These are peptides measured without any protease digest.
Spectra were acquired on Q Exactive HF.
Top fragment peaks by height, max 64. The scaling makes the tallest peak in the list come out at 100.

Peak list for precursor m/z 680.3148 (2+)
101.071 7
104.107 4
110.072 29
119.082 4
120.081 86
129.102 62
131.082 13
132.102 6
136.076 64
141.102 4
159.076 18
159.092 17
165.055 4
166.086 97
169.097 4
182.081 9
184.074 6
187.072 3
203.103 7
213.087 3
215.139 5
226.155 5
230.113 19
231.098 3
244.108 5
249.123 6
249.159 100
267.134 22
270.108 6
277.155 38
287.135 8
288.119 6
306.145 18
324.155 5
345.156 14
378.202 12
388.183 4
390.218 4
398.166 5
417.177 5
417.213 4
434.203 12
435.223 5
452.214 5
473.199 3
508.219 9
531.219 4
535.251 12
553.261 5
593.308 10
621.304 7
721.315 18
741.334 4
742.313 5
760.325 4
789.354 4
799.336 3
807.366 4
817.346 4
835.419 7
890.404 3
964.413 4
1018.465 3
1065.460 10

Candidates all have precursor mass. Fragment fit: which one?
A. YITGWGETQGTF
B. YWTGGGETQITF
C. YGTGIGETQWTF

Option: A; peptide: YITGWGETQGTF.

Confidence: high, 99%
Fragment assignments: 166.09 [y1] | 267.13 [y2] | 324.16 [y3] | 452.21 [y4] | 553.26 [y5] | 277.16 [b2] | 378.20 [b3] | 435.22 [b4] | 621.30 [b5] | 807.37 [b7] | 249.12 [y2-H2O] | 306.15 [y3-H2O] | 434.20 [y4-H2O] | 535.25 [y5-H2O] | 721.32 [y7-H2O] | 964.41 [y9-H2O] | 1065.46 [y10-H2O] | 417.21 [b4-H2O] | 789.35 [b7-H2O] | 890.40 [b8-H2O] | 1018.47 [b9-H2O] | 249.16 [a2] | 593.31 [a5] | 131.08 [internal TG-CO] | 159.08 [internal TG] | 187.07 [internal GE] | 203.10 [internal ET-CO] | 213.09 [internal ET-H2O] | 215.14 [internal IT] | 230.11 [internal TQ] | 231.10 [internal ET] | 244.11 [internal GW] | 270.11 [internal GET-H2O] | 287.14 [internal TQG] | 288.12 [internal GET] | 345.16 [internal TGW] | 388.18 [internal TQGT] | 101.07 [imm. Q] | 120.08 [imm. F] | 136.08 [imm. Y] | 159.09 [imm. W]